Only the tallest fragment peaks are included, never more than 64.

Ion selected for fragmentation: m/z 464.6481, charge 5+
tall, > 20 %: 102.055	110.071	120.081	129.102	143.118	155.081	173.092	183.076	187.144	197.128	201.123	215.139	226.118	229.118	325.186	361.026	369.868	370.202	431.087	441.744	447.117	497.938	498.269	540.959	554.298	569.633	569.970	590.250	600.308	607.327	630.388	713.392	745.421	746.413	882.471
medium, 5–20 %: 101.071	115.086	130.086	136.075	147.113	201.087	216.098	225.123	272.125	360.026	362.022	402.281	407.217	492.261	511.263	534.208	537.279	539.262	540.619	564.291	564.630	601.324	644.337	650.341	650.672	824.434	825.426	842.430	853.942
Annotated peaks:
101.071  immonium Q
102.055  a1
110.071  immonium H
129.102  y1-H2O
130.086  y1-NH3
147.113  y1
173.092  a2
183.076  b2-H2O
201.087  b2
272.125  b3
369.868  y9+++
370.202  y9+++ isotope
402.281  y3
441.744  y7++
497.938  y12+++
498.269  y12+++ isotope
540.619  y13+++
554.298  y9++
569.633  y14+++
569.970  y14+++ isotope
607.327  y15+++
630.388  y5
650.341  y16+++
650.672  y16+++ isotope
745.421  y6
746.413  y12++
853.942  y14++
882.471  y7
Likeliest peptide: EAAVELSQLRDPQHDLDRVK
Confidence: 0.99
Formula: C98H163N31O34
Monoisotopic mass: 2318.1979 Da
Precursor mass error: +2.7 ppm
Share of listed intensity explained: 49%
Cleavages seen: 13 of 19
Measured neutral mass: 2318.204 Da

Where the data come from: This one is from Homo sapiens. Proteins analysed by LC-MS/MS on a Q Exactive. Recorded for this sample: method: Q Exactive, LC-MS/MS. Note that fragmentation was by HCD.